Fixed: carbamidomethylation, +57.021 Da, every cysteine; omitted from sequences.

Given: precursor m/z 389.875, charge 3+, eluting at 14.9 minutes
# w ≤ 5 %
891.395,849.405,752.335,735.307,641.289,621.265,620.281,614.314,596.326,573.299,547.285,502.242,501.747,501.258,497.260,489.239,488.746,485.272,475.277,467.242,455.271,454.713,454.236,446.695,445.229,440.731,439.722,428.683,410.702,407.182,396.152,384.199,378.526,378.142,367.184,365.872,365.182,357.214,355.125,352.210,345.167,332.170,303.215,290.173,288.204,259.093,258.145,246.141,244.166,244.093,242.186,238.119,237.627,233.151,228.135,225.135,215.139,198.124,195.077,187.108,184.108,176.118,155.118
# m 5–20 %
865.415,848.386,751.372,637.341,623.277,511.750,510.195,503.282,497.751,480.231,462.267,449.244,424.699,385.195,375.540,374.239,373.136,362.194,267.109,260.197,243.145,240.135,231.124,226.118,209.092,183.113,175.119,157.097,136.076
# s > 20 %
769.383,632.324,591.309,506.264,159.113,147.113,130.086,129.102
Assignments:
147.113  y1 +K
260.197  y2 +L
374.239  y3 +N
503.282  y4 +E
632.324  y5 +E
769.383  y6 +H
385.195  y6^2+
449.244  y7^2+ +K
506.264  y8^2+ +N
157.097  b1 +[+43.0058]-L
454.713  b7^2+
130.086  y1-NH3
242.186  y2-H2O
357.214  y3-NH3
485.272  y4-H2O
614.314  y5-H2O
751.372  y6-H2O
440.731  y7-NH3^2+
497.260  y8-H2O^2+
497.751  y8-NH3^2+
891.395  b7-NH3
129.102  a1
243.145  a2
384.199  prec-NH3^3+
228.135  internal-NL
244.093  internal-EN
259.093  internal-EE
267.109  internal-HE
355.125  internal-EEN-H2O
373.136  internal-EEN
378.142  internal-HEE-H2O
396.152  internal-HEE
510.195  internal-HEEN
Proposed peptide: [+43.0058]-LNKHEENLK [firm, 99%]
Mods: carbamylation on the N-terminus
Calculated mass: 1166.6044 Da
Explained intensity: 54%
Cleavages seen: 8 of 8
Protein: Large ribosomal subunit protein uL29 (RPL35, P42766)
Position in protein: 95-103
Organism: Homo sapiens
Observed mass: 1166.603 Da
Order not fixed by the main ion series: none

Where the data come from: The analysed material came from Homo sapiens. The sample: clinical group: histologically normal; time: adult; material: natural killer cells; extract: basic reversed-phase peptide fractionation; method: basic reversed-phase fractionation, LTQ Orbitrap Elite; fraction: 01. Protein digestion was performed with trypsin. Fragmentation | HCD.